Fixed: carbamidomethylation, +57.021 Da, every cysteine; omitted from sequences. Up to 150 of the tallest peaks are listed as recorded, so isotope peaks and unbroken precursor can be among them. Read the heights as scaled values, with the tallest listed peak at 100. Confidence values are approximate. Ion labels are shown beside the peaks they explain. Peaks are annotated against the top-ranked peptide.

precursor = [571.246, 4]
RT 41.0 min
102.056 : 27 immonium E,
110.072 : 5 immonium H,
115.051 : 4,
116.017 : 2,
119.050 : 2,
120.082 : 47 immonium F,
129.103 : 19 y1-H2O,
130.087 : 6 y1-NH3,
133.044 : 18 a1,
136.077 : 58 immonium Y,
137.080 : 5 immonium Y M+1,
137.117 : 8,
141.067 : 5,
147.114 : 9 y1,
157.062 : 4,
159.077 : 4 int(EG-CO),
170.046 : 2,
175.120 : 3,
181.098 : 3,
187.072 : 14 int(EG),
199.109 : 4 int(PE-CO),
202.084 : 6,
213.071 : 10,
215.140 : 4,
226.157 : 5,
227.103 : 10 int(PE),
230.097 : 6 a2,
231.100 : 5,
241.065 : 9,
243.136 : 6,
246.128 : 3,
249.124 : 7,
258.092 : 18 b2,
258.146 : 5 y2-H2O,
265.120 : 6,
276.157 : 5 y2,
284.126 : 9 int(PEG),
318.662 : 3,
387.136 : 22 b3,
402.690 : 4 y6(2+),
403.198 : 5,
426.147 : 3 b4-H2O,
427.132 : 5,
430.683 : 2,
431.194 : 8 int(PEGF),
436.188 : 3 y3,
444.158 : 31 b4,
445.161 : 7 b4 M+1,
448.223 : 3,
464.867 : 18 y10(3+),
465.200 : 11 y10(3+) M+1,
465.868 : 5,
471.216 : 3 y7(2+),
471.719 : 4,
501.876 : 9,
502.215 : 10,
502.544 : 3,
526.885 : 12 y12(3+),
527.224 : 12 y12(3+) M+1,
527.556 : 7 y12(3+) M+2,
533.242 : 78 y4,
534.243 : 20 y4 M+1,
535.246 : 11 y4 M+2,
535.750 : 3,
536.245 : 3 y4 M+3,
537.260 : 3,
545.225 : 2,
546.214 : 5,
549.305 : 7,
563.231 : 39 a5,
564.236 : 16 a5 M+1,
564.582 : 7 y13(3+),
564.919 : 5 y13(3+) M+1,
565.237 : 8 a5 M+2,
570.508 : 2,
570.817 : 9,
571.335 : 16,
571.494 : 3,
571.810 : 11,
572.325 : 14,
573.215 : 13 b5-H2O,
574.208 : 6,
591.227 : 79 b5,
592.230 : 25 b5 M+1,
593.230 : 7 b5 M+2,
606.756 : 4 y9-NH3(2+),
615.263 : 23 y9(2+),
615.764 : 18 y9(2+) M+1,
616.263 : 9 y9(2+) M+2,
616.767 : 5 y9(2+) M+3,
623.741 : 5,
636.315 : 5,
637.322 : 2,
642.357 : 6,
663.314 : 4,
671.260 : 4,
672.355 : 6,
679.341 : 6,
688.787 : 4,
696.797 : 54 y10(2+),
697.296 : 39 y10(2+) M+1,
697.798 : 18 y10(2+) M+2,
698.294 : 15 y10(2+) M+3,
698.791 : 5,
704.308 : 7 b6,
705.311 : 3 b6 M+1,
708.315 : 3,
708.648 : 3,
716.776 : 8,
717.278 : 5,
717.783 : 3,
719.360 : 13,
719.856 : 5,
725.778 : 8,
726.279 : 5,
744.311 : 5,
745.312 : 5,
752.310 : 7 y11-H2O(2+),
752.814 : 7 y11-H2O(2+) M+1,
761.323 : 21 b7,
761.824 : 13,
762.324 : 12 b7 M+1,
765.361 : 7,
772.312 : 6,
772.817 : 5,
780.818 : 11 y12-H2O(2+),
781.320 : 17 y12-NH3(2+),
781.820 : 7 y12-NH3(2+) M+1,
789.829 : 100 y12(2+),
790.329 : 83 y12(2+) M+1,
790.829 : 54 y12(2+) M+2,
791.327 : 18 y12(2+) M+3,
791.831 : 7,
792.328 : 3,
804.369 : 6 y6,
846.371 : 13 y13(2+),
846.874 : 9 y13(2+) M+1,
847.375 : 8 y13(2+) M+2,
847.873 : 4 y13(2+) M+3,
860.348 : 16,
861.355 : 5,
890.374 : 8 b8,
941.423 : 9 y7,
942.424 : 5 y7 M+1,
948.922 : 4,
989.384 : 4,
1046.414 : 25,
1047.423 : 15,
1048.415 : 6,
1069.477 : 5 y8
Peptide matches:
- CPEGFLGEYCQHRDPCEK | very strong, 99%
Theoretical neutral mass: 2280.9351 Da
Intensity explained: 75%
Bonds covered: 15 of 17
Measured neutral mass: 2280.955 Da
Stretches of unproven order: C1-P2, R13-D14

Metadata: Species: Homo sapiens. Conditions of this sample: extract: whole proteome; method: triplex SILAC (light/medium/heavy), basic reversed-phase fractionation, Q Exactive; silac mix: light DMSO, medium lenalidomide 1 uM, heavy lenalidomide 10 uM; fraction: 20. Digestion protease: trypsin. The fragments were produced by HCD.